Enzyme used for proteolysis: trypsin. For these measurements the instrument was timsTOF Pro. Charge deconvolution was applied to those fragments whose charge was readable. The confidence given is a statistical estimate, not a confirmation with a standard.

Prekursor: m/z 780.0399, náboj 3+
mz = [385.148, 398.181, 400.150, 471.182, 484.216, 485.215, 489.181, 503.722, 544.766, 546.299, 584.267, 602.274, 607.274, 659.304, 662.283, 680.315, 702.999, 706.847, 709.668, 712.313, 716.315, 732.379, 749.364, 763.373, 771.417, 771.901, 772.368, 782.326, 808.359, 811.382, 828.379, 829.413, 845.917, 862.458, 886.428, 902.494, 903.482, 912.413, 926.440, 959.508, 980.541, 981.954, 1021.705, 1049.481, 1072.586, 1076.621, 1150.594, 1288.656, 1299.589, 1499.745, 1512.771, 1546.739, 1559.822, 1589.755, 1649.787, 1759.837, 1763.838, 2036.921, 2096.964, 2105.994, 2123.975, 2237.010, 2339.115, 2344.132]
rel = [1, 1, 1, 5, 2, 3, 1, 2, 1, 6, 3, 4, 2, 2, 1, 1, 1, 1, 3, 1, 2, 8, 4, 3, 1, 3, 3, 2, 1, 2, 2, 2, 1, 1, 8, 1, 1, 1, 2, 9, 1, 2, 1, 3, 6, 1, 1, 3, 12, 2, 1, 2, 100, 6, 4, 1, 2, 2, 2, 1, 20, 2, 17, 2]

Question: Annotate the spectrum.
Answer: y7 749.364, y8 +H 886.428, y9 +Y 1049.481, y11 +SY 1299.589, y12 2+ +I 706.847, y15 +DHV 1763.838, y17 +C(+57.02)L 2036.921, y18 +S 2123.975, y19 +L 2237.010, b8 926.440, b13 1589.755, b15 +VA 1759.837, y18-H2O 2105.994

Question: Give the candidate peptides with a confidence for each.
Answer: TLSC(+57.02)LDHVISYYHVASDTEK
Posterior probability: 0.99

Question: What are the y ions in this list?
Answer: y7, y8, y9, y11, y12, y15, y17, y18 and y19.

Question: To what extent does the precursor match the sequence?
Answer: Referenced to the computed m/z of 780.0388, the error is +1.3 ppm.

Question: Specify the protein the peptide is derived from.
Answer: Exocyst complex component 7 (EXOC7, Q9UPT5), residues 80 to 99.